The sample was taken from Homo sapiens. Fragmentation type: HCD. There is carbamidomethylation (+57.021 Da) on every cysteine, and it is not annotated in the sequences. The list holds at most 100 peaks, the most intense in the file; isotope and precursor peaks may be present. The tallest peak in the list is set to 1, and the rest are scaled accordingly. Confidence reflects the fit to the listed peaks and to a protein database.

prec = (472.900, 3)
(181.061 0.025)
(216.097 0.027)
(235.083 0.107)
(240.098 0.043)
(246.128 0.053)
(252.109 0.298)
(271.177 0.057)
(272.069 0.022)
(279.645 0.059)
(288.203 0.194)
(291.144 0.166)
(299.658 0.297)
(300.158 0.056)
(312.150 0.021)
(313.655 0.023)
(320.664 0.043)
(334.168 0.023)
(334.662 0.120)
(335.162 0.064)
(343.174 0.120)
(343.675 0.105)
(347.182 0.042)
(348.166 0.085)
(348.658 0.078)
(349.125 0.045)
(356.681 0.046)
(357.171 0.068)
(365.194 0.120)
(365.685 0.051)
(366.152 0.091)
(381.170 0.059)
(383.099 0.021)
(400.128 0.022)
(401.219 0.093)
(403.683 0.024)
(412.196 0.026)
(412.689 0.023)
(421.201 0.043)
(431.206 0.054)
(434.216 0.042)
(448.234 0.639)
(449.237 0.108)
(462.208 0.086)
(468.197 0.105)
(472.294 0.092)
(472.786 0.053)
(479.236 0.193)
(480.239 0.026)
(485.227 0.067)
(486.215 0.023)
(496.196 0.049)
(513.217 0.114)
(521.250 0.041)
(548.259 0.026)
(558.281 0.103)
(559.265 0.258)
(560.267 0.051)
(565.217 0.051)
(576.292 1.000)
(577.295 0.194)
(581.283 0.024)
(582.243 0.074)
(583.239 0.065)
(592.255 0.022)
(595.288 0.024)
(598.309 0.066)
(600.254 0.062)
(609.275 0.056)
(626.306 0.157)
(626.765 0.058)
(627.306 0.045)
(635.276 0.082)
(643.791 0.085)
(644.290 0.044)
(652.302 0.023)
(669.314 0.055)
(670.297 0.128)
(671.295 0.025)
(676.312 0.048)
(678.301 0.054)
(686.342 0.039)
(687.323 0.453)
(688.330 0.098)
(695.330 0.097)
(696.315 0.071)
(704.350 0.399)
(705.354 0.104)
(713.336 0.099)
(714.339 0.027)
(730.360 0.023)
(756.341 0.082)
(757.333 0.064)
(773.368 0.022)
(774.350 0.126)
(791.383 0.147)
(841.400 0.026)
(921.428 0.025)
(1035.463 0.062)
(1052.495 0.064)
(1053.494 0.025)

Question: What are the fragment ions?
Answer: [(288.203, "y2 +LR"), (448.234, "y3 +C"), (576.292, "y4 +Q"), (704.350, "y5 +Q"), (791.383, "y6 +S"), (1052.495, "y8 +NF"), (652.302, "y10++ +NH"), (365.194, "b3 +INH"), (479.236, "b4 +N"), (626.306, "b5 +F"), (313.655, "b5++"), (713.336, "b6 +S"), (357.171, "b6++"), (841.400, "b7 +Q"), (421.201, "b7++"), (485.227, "b8++ +Q"), (271.177, "y2-NH3"), (431.206, "y3-NH3"), (558.281, "y4-H2O"), (559.265, "y4-NH3"), (687.323, "y5-NH3"), (773.368, "y6-H2O"), (774.350, "y6-NH3"), (921.428, "y7-NH3"), (1035.463, "y8-NH3"), (643.791, "y10-NH3++"), (347.182, "b3-H2O"), (348.166, "b3-NH3"), (462.208, "b4-NH3"), (609.275, "b5-NH3"), (695.330, "b6-H2O"), (696.315, "b6-NH3"), (348.658, "b6-NH3++"), (412.196, "b7-H2O++"), (412.689, "b7-NH3++"), (598.309, "a5"), (216.097, "internal-SQ"), (252.109, "internal-NH"), (366.152, "internal-NHN"), (513.217, "internal-NHNF"), (449.237, "y3 isotope"), (480.239, "b4 isotope"), (560.267, "y4-NH3 isotope"), (577.295, "y4 isotope"), (627.306, "b5 isotope"), (644.290, "y10-NH3++ isotope"), (688.330, "y5-NH3 isotope"), (705.354, "y5 isotope"), (714.339, "b6 isotope"), (1053.494, "y8 isotope")]

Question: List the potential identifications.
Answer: INHNFSQQCLR
Confidence: 99%